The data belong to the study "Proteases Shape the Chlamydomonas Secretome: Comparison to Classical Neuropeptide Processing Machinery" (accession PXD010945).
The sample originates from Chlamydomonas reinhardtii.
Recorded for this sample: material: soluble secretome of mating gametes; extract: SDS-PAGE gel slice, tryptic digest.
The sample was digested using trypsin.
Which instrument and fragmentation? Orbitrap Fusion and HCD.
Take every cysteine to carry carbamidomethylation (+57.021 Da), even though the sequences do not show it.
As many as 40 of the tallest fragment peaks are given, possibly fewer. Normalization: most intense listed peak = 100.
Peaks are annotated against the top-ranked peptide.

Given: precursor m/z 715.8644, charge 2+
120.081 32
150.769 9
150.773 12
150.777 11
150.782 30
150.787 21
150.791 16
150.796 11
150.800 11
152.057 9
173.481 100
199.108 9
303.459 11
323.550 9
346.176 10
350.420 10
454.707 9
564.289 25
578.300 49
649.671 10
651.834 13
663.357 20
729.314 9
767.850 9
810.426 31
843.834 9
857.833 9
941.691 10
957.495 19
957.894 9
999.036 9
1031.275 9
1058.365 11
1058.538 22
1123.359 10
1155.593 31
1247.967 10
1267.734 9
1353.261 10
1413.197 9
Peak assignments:
y5: 564.289
y6: 663.357
y7: 810.426
y8: 957.495
y9: 1058.538
y10: 1155.593
y10²⁺: 578.300
y11²⁺: 651.834
internal FPT: 346.176
imm(F): 120.081
Candidate: AGFPTFFVGQFGR, 99%
Modified residues: none
Formula: C70H95N17O16
Monoisotopic mass: 1429.7143 Da
Error: -0.0 ppm
Explained intensity: 37%
Bond coverage: 7 of 12
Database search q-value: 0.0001
Taxon: Chlamydomonas reinhardtii
Measured neutral mass: 1429.714 Da
Stretches of unproven order: A1-G2, G9-R13